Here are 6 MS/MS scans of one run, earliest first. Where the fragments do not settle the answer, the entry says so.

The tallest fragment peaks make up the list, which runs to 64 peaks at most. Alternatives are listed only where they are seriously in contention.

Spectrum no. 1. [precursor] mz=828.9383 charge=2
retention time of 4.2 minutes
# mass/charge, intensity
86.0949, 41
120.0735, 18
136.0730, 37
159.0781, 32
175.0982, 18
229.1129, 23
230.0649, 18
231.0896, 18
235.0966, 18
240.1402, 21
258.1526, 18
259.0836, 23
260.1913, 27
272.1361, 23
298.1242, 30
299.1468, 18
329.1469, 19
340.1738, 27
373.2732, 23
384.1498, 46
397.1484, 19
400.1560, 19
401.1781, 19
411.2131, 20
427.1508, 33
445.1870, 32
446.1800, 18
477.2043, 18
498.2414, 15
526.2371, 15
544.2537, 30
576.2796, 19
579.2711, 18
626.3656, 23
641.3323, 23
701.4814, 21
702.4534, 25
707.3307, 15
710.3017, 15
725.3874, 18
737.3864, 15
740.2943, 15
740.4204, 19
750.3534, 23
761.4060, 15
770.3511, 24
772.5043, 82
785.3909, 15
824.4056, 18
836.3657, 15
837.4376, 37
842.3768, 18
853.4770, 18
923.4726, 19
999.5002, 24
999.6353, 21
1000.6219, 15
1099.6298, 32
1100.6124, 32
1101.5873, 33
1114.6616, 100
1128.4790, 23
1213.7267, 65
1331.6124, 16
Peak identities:
86.0949 → immonium L/I
231.0896 → a(2)
259.0836 → b(2)
260.1913 → y(2)
373.2732 → y(3)
427.1508 → b(3)-H2O
445.1870 → b(3)
526.2371 → b(4)-H2O
544.2537 → b(4)
701.4814 → y(6)
772.5043 → y(7)
999.6353 → y(9)
1000.6219 → y(9) M+1
Assignment: EEWVNNIANLTLLK (good, 85%)
Precursor error: -15.8 ppm; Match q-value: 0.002

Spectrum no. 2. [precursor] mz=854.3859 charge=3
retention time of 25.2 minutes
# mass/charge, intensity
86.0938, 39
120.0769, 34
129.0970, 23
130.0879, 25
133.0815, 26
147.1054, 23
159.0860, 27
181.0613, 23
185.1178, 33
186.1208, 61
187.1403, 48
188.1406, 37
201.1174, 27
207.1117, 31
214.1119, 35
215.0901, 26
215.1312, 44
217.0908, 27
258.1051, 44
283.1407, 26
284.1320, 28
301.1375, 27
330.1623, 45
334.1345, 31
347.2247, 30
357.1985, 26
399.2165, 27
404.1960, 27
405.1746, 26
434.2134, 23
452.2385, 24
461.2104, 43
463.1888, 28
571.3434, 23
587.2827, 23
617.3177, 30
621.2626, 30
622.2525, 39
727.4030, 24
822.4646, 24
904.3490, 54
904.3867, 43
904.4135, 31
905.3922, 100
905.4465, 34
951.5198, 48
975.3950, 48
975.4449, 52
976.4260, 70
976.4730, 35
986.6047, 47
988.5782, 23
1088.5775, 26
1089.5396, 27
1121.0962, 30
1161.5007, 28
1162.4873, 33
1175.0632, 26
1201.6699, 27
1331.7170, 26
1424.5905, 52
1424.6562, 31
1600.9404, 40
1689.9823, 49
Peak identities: nothing assigned
Assignment: none found

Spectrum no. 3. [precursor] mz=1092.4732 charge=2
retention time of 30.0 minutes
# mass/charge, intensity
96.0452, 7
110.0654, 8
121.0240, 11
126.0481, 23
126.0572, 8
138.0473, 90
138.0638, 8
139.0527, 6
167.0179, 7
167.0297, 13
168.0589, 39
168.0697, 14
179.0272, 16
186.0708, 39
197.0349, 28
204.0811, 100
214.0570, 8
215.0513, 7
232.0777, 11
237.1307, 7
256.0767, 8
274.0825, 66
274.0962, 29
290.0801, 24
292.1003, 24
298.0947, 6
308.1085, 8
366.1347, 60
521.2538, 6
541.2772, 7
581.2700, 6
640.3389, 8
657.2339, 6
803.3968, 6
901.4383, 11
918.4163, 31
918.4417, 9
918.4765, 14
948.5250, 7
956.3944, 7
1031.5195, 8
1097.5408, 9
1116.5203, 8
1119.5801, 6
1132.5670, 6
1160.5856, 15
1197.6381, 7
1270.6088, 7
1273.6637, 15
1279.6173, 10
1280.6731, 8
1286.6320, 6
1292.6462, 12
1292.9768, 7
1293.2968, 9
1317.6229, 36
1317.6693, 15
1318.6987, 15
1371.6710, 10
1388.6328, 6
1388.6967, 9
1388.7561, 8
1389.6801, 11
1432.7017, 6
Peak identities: nothing assigned
Assignment: none found

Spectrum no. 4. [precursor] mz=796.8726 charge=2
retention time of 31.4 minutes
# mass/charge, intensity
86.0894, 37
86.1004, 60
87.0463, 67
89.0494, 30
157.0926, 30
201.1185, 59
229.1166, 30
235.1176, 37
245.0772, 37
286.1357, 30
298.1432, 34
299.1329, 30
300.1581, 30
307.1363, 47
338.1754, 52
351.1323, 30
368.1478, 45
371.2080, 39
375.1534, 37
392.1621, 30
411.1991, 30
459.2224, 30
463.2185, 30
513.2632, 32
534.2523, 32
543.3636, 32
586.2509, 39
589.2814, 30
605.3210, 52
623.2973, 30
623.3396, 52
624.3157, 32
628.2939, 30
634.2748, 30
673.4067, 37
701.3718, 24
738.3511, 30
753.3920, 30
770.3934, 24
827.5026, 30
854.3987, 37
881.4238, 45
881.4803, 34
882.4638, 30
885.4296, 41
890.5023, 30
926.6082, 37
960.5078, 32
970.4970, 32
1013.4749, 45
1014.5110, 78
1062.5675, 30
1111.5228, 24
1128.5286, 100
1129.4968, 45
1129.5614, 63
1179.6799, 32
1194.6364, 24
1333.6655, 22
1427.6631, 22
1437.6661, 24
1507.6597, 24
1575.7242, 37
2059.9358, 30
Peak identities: nothing assigned
Assignment: none found

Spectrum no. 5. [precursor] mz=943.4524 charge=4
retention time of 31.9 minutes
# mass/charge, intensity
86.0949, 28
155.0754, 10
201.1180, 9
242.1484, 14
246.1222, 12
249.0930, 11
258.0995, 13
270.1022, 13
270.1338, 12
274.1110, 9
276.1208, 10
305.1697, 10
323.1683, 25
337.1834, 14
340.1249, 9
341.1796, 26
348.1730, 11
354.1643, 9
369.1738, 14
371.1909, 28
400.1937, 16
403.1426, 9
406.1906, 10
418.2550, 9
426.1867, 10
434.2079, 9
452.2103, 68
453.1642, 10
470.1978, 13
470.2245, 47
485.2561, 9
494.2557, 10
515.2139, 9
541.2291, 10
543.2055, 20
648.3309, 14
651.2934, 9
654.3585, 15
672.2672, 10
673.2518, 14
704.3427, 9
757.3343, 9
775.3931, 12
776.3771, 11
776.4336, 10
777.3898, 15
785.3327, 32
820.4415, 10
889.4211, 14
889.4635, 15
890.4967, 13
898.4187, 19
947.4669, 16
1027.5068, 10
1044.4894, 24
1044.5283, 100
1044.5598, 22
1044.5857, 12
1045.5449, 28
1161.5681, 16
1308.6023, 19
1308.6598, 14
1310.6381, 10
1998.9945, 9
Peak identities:
86.0949 → immonium L/I
155.0754 → a(2)
201.1180 → y(2)-NH3
270.1022 → b(3)
305.1697 → y(3)
341.1796 → a(4)
369.1738 → b(4)
371.1909 → internal LDAA
418.2550 → y(4)
452.2103 → b(5)-H2O
470.1978 → internal PSGNGG
470.2245 → b(5)
704.3427 → y(7)
775.3931 → y(8)
889.4211 → y(9)
1161.5681 → y(12)
1308.6023 → y(13)
1998.9945 → y(20)
Assignment: (pyro)-QASVTMGPSGNGGAAGAFLDAALAQHVFNSANAGNDLSAK (good, 90%)
Precursor error: +1.3 ppm; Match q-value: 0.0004

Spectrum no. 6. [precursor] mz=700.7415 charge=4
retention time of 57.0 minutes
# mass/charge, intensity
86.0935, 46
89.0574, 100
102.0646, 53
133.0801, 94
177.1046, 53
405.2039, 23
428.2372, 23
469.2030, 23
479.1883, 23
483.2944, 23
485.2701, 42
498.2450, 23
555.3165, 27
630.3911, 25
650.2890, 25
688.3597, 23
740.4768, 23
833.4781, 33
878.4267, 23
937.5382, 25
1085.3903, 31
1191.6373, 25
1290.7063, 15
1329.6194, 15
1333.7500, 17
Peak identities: nothing assigned
Assignment: unidentified

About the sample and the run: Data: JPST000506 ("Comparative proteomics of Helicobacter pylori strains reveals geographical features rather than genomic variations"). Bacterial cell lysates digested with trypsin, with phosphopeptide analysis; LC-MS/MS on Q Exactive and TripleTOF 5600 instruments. Sample details: organism: Helicobacter pylori. Proteolytic enzyme: trypsin.